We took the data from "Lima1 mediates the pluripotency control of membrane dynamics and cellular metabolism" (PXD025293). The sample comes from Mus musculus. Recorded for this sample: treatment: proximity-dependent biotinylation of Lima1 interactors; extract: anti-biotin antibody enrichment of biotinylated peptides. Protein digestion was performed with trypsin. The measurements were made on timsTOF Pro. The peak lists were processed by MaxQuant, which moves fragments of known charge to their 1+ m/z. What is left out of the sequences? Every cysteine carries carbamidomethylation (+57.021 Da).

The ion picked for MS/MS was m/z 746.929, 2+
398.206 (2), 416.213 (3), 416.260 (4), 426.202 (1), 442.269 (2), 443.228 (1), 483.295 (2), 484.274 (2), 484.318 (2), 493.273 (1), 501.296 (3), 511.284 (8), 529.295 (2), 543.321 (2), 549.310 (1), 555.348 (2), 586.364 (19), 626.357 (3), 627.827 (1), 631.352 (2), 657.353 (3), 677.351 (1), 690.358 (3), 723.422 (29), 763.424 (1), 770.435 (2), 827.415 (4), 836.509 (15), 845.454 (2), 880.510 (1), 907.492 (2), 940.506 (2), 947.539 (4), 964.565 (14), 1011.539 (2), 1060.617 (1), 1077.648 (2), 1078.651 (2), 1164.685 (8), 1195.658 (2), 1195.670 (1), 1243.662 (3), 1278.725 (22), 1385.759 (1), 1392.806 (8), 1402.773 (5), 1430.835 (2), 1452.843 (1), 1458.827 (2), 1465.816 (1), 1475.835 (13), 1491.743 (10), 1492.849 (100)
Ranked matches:
#1 TLNSLQLHGLQLR [99%]
Chemical formula: C65H113N21O19
Share of listed intensity explained: 73%
Species: Mus musculus
Observed mass: 1491.843 Da
Specificity: one end was not made by the enzyme
Annotation: 398.206 = b4-H2O, 416.213 = b4, 416.260 = y3, 511.284 = b5-H2O, 529.295 = b5, 586.364 = y5, 631.352 = y11-NH3++, 657.353 = b6, 723.422 = y6, 770.435 = b7, 836.509 = y7, 907.492 = b8, 947.539 = y8-NH3, 964.565 = y8, 1060.617 = y9-NH3, 1077.648 = y9, 1078.651 = y9 isotope, 1164.685 = y10, 1278.725 = y11, 1492.849 = precursor